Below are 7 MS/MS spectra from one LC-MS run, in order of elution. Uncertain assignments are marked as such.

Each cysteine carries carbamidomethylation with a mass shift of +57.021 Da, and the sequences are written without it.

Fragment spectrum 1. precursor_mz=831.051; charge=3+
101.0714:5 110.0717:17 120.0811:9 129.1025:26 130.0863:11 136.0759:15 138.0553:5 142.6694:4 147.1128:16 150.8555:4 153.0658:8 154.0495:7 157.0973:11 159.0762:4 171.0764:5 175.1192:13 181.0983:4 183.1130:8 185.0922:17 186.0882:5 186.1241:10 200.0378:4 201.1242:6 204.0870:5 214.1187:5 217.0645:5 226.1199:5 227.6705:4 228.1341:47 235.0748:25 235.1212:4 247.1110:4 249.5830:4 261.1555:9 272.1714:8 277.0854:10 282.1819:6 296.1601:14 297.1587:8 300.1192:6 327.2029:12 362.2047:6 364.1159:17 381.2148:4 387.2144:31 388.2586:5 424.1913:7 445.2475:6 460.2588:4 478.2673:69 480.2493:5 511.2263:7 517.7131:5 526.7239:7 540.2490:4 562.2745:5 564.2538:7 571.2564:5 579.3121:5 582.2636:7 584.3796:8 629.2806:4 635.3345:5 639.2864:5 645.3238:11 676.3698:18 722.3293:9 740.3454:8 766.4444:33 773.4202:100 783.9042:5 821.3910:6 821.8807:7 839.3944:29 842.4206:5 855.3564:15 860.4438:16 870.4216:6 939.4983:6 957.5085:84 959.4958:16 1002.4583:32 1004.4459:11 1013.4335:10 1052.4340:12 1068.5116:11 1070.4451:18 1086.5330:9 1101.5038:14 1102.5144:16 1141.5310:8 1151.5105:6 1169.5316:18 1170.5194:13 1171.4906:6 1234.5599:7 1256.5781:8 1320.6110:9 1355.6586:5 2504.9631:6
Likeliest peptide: GQTHSAGTN[Deamidated]GTGVSM[Oxidation]EPSPPTPSFK as its M+2 isotope
How sure: strong, 90%
Fragment annotation: 147.1128 y1, 381.2148 y3, 478.2673 y4, 579.3121 y5, 676.3698 y6, 773.4202 y7, 387.2144 y7²⁺, 860.4438 y8, 957.5085 y9, 1086.5330 y10, 1320.6110 y12, 186.0882 b2, 424.1913 b4, 511.2263 b5, 582.2636 b6, 639.2864 b7, 740.3454 b8, 855.3564 b9, 1013.4335 b11, 1070.4451 b12, 1169.5316 b13, 129.1025 y1-H2O, 130.0863 y1-NH3, 460.2588 y4-H2O, 939.4983 y9-H2O, 204.0870 b4-NH3²⁺, 247.1110 b5-H2O²⁺, 564.2538 b6-H2O, 722.3293 b8-H2O, 1052.4340 b12-H2O, 526.7239 b12-H2O²⁺, 1151.5105 b13-H2O, 1141.5310 a13, 157.0973 int. GV, 159.0762 int. SA, 185.0922 int. PS, 217.0645 int. SM[Oxidation]-H2O, 235.0748 int. SM[Oxidation], 277.0854 int. M[Oxidation]E, 296.1601 int. PPT, 364.1159 int. SM[Oxidation]E, 480.2493 int. PSPPT, 101.0714 imm(Q), 110.0717 imm(H), 120.0811 imm(F)

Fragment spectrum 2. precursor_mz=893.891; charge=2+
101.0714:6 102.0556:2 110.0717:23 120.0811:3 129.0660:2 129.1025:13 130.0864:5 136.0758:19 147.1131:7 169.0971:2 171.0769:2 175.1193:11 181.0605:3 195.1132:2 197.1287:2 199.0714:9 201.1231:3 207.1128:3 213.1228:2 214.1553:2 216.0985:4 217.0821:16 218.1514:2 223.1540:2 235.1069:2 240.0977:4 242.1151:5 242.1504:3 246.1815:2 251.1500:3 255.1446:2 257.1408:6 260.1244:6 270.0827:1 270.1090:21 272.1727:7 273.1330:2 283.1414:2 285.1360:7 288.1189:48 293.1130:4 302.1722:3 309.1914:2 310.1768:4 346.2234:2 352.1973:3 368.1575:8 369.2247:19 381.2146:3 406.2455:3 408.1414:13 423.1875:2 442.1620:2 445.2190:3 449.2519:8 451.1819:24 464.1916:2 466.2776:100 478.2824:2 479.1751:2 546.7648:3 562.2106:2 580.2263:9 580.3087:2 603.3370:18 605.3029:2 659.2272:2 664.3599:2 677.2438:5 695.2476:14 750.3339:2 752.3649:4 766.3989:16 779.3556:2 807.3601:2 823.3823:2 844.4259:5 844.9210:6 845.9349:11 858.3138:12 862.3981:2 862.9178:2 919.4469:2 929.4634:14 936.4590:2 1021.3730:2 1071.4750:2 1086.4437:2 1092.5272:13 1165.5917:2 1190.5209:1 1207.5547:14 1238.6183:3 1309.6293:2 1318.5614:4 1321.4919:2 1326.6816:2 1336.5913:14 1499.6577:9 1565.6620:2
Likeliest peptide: [Formyl]-STAYEDYYYHPPPR
How sure: strong, 90%
Fragment annotation: 175.1193 y1, 272.1727 y2, 369.2247 y3, 466.2776 y4, 603.3370 y5, 766.3989 y6, 929.4634 y7, 1092.5272 y8, 546.7648 y8²⁺, 1207.5547 y9, 1336.5913 y10, 1499.6577 y11, 750.3339 y11²⁺, 217.0821 b2, 288.1189 b3, 451.1819 b4, 580.2263 b5, 695.2476 b6, 858.3138 b7, 1021.3730 b8, 1321.4919 b10, 255.1446 y2-NH3, 352.1973 y3-NH3, 449.2519 y4-NH3, 1190.5209 y9-NH3, 199.0714 b2-H2O, 270.1090 b3-H2O, 562.2106 b5-H2O, 677.2438 b6-H2O, 260.1244 a3, 423.1875 a4, 195.1132 int. PP, 207.1128 int. AY-CO, 235.1069 int. AY, 293.1130 int. YE, 408.1414 int. YED, 442.1620 int. DYY, 464.1916 int. YYH, 479.1751 int. AYED, 102.0556 imm(E), 110.0717 imm(H), 136.0758 imm(Y)

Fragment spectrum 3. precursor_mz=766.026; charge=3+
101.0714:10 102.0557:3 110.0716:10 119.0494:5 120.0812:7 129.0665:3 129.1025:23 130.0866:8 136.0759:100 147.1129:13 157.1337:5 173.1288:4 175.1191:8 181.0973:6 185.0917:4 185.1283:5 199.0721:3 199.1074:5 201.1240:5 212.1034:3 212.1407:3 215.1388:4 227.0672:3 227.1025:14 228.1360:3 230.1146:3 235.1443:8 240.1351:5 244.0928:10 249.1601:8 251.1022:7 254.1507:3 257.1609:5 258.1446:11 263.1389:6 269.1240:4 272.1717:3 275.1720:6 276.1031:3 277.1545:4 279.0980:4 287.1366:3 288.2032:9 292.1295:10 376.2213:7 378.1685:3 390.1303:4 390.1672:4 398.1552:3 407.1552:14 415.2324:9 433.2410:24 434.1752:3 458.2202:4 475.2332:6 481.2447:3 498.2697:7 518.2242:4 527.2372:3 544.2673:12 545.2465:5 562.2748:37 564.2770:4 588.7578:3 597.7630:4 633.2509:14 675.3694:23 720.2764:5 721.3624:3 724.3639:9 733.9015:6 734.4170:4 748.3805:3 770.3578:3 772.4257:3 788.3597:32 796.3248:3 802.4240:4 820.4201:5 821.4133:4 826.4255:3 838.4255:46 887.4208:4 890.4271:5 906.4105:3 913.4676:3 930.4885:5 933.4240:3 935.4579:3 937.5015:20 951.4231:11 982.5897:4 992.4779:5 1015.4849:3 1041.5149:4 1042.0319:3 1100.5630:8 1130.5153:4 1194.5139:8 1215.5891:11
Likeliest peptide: KM[Oxidation]QASPEYQDYVYLEGTQK as its M+2 isotope
How sure: very strong, 98%
Fragment annotation: 147.1129 y1, 275.1720 y2, 376.2213 y3, 433.2410 y4, 675.3694 y6, 838.4255 y7, 937.5015 y8, 1100.5630 y9, 1215.5891 y10, 475.2332 b4, 788.3597 b7, 951.4231 b8, 1194.5139 b10, 597.7630 b10²⁺, 129.1025 y1-H2O, 130.0866 y1-NH3, 257.1609 y2-H2O, 258.1446 y2-NH3, 415.2324 y4-H2O, 544.2673 y5-H2O, 820.4201 y7-H2O, 821.4133 y7-NH3, 212.1407 b2-CH4SO, 498.2697 b5-CH4SO, 545.2465 b5-NH3, 724.3639 b7-CH4SO, 770.3578 b7-H2O, 887.4208 b8-CH4SO, 933.4240 b8-H2O, 1015.4849 b9-CH4SO, 1130.5153 b10-CH4SO, 588.7578 b10-H2O²⁺, 185.0917 int. SP, 199.1074 int. PE-CO, 212.1034 int. TQ-H2O, 227.1025 int. PE, 230.1146 int. TQ, 235.1443 int. YV-CO, 244.0928 int. QD, 249.1601 int. YL-CO, 251.1022 int. DY-CO, 263.1389 int. YV, 269.1240 int. QAS-H2O, 276.1031 int. M[Oxidation]Q, 277.1545 int. YL, 279.0980 int. DY, 287.1366 int. QAS, 292.1295 int. YQ, 378.1685 int. DYV, 390.1672 int. PEY, 407.1552 int. YQD, 518.2242 int. PEYQ, 633.2509 int. PEYQD, 101.0714 imm(Q), 102.0557 imm(E), 136.0759 imm(Y)

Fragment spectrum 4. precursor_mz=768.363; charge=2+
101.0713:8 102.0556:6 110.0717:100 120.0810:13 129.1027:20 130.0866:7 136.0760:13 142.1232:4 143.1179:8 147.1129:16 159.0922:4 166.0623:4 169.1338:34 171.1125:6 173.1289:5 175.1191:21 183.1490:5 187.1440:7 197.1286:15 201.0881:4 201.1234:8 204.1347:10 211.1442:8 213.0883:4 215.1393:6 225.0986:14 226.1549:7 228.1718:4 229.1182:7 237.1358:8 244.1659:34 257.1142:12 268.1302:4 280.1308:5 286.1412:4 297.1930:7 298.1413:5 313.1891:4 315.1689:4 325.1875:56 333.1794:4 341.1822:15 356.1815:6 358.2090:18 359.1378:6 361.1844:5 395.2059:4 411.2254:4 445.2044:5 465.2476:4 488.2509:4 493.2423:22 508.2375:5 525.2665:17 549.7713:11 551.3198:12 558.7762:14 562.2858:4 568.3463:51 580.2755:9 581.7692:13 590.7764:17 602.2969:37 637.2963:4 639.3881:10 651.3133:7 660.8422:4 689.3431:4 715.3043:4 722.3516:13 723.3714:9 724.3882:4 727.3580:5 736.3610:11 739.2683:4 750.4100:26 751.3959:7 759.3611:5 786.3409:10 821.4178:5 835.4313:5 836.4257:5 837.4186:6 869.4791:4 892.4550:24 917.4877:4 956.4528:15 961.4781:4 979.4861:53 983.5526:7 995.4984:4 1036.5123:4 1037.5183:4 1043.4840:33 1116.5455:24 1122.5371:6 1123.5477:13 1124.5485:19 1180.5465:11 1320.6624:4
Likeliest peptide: [Formyl]-DIVHSGLAYTM[Oxidation]ER
How sure: weak, 50%
Close rivals: none of these, weak, 50%
Fragment annotation: 175.1191 y1, 715.3043 y5, 786.3409 y6, 956.4528 y8, 1043.4840 y9, 1180.5465 y10, 590.7764 y10²⁺, 257.1142 b2, 356.1815 b3, 493.2423 b4, 580.2755 b5, 637.2963 b6, 821.4178 b8, 488.2509 y4-CH4SO, 651.3133 y5-CH4SO, 722.3516 y6-CH4SO, 835.4313 y7-CH4SO, 892.4550 y8-CH4SO, 979.4861 y9-CH4SO, 1116.5455 y10-CH4SO, 558.7762 y10-CH4SO²⁺, 581.7692 y10-H2O²⁺, 229.1182 a2, 465.2476 a4, 736.3610 parent-CH4SO²⁺, 759.3611 parent-H2O²⁺, 395.2059 int. HSGL, 102.0556 imm(E), 110.0717 imm(H), 136.0760 imm(Y)

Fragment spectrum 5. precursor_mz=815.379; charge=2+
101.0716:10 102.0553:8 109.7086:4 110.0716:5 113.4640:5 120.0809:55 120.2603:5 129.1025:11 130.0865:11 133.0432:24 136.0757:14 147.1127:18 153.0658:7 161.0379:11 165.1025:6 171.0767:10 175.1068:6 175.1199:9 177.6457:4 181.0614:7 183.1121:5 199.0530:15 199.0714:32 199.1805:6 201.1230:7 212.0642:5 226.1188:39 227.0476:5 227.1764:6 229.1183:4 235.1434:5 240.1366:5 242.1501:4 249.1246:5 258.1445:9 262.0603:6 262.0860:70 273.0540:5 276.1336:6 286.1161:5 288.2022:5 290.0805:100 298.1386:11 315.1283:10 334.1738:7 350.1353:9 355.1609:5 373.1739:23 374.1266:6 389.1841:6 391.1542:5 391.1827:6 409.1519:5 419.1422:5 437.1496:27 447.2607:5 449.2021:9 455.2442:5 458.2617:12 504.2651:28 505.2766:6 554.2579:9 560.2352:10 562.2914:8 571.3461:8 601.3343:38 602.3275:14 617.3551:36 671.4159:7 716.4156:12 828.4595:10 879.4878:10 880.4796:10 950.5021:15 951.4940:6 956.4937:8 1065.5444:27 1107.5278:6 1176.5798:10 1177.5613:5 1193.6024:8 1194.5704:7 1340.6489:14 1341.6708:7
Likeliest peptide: CEFQDAYVLLS[Formyl]EK
How sure: strong, 90%
Fragment annotation: 147.1127 y1, 391.1827 y3, 504.2651 y4, 617.3551 y5, 716.4156 y6, 879.4878 y7, 1065.5444 y9, 1193.6024 y10, 290.0805 b2, 437.1496 b3, 129.1025 y1-H2O, 130.0865 y1-NH3, 258.1445 y2-H2O, 373.1739 y3-H2O, 1176.5798 y10-NH3, 419.1422 b3-H2O, 133.0432 a1, 262.0860 a2, 409.1519 a3, 199.1805 int. LL-CO, 201.1230 int. LS[Formyl]-CO, 227.1764 int. LL, 229.1183 int. LS[Formyl], 276.1336 int. FQ, 315.1283 int. QDA, 334.1738 int. AYV, 350.1353 int. DAY, 447.2607 int. AYVL, 449.2021 int. DAYV, 101.0716 imm(Q), 102.0553 imm(E), 120.0809 imm(F), 136.0757 imm(Y)

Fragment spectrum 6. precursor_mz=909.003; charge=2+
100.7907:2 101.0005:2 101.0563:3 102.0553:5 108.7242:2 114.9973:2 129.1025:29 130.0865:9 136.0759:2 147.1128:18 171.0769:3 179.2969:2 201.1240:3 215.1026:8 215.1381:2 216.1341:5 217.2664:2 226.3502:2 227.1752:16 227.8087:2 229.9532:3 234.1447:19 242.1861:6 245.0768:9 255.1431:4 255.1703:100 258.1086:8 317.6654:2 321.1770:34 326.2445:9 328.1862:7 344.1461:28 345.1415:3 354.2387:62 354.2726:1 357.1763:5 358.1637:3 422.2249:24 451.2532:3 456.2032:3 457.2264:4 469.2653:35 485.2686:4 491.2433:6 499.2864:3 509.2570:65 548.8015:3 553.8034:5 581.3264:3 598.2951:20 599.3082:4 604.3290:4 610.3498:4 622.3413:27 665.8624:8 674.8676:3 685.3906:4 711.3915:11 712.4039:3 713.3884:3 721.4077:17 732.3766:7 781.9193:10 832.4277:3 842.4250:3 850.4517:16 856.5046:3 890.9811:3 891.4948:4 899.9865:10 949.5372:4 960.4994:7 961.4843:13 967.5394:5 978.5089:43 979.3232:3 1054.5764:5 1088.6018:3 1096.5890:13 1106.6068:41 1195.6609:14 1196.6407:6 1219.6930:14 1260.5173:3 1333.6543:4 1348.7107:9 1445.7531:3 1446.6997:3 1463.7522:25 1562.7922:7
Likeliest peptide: [Formyl]-IIVDELKQEVISTSSK
How sure: strong, 90%
Fragment annotation: 147.1128 y1, 234.1447 y2, 321.1770 y3, 422.2249 y4, 509.2570 y5, 622.3413 y6, 721.4077 y7, 850.4517 y8, 978.5089 y9, 1106.6068 y10, 553.8034 y10²⁺, 1219.6930 y11, 610.3498 y11²⁺, 674.8676 y12²⁺, 1463.7522 y13, 732.3766 y13²⁺, 781.9193 y14²⁺, 255.1703 b2, 354.2387 b3, 469.2653 b4, 711.3915 b6, 967.5394 b8, 1096.5890 b9, 548.8015 b9²⁺, 1195.6609 b10, 129.1025 y1-H2O, 130.0865 y1-NH3, 216.1341 y2-H2O, 491.2433 y5-H2O, 604.3290 y6-H2O, 960.4994 y9-H2O, 961.4843 y9-NH3, 1088.6018 y10-H2O, 665.8624 y12-H2O²⁺, 1445.7531 y13-H2O, 451.2532 b4-H2O, 949.5372 b8-H2O, 227.1752 a2, 326.2445 a3, 899.9865 parent-H2O²⁺, 201.1240 int. IS, 215.1026 int. VD, 242.1861 int. LK, 245.0768 int. DE, 258.1086 int. QE, 328.1862 int. IVD, 344.1461 int. VDE, 357.1763 int. QEV, 358.1637 int. DEL, 457.2264 int. IVDE, 485.2686 int. KQEV, 499.2864 int. ELKQ, 102.0553 imm(E)

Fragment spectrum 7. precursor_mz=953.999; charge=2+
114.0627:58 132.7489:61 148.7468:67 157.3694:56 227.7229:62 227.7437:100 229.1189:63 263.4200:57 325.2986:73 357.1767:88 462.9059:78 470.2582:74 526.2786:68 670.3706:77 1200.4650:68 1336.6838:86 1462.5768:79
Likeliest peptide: [Formyl]-TVQLTSSELESTLETLK
How sure: weak, 40%
Close rivals: none of these, weak, 60%
Fragment annotation: 1336.6838 y12, 229.1189 b2, 357.1767 b3, 470.2582 b4

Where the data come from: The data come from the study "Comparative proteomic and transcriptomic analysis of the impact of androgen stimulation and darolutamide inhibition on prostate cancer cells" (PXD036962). Organism(s): Homo sapiens. Androgen-sensitive VCaP prostate cancer cells were stimulated with the synthetic androgen R1881 and treated with the AR antagonist darolutamide, and profiled by label-free proteomics at two time points. The study compares protein responses with transcript responses to androgen stimulation and AR inhibition. Experimental condition: strain: VCaP; material: prostate cancer cell line. The digest was prepared with trypsin. Spectra from Q Exactive Plus, fragmentation method HCD.